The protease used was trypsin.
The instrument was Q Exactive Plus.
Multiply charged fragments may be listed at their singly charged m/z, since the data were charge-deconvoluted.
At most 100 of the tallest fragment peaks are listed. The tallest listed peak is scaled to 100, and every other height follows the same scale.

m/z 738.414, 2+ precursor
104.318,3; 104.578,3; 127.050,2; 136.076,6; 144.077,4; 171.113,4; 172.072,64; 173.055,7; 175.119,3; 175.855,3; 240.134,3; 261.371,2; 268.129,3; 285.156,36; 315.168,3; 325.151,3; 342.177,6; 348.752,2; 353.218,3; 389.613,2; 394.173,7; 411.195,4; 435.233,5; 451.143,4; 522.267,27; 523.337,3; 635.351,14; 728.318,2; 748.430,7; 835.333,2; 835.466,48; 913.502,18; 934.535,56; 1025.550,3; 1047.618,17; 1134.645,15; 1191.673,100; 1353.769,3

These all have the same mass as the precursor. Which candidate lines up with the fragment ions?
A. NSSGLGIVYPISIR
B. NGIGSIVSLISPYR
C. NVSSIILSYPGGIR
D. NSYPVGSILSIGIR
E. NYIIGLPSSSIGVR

B

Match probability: 0.99
Fragment assignments:
y1	175.119
y3	435.233
y4	522.267
y5	635.351
y6	748.430
y7	835.466
y8	934.535
y9	1047.618
y10	1134.645
y11	1191.673
b2	172.072
b3	285.156
b4	342.177
b3-NH3	268.129
b4-NH3	325.151
b5-H2O	411.195
a2	144.077
int(GI)	171.113
int(GIGS)	315.168
immonium Y	136.076